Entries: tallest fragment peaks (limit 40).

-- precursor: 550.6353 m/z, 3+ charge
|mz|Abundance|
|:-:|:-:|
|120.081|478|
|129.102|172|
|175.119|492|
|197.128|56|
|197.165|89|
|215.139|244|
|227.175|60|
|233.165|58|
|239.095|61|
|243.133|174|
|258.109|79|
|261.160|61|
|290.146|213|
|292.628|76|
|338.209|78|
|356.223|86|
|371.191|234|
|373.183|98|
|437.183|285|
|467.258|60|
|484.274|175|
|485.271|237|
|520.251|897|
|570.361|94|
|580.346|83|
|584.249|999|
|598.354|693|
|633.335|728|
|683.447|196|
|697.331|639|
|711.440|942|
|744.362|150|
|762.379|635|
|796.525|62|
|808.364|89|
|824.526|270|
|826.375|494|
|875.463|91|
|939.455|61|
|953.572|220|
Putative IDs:
1) KVQEILLQ(deam)IFM(ox)DR, probability 99%
Modifications: deamidation on Q8 and oxidation on M11; Elemental formula: C74H124N18O22S; Theoretical neutral mass: 1648.8858 Da; Intensity explained: 95%; Bond coverage: 9 of 12; Measured neutral mass: 1648.884 Da; Order not fixed by the main ion series: K1-E4
Annotated peaks:
- 175.119: y1
- 290.146: y2
- 437.183: y3
- 584.249: y4
- 292.628: y4^2
- 697.331: y5
- 826.375: y6
- 939.455: y7
- 485.271: b4
- 598.354: b5
- 711.440: b6
- 824.526: b7
- 953.572: b8
- 373.183: y3-64
- 520.251: y4-64
- 633.335: y5-64
- 762.379: y6-64
- 808.364: y6-18
- 875.463: y7-64
- 467.258: b4-18
- 580.346: b5-18
- 570.361: a5
- 683.447: a6
- 796.525: a7
- 215.139: internal-EI-28
- 227.175: internal-IL
- 233.165: internal-IF-28
- 243.133: internal-EI
- 258.109: internal-QE
- 261.160: internal-IF
- 338.209: internal-EIL-18
- 356.223: internal-EIL
- 371.191: internal-QEI
- 484.274: internal-QEIL
- 120.081: imm F

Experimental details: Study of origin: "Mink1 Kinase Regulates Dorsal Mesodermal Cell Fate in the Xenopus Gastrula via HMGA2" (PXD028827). Species: Xenopus tropicalis. Sample conditions: material: whole embryo lysate, soluble fraction; genotype: wild type; treatment: uninjected control; time: stage 11.5. The spectra were recorded on LTQ Orbitrap Elite.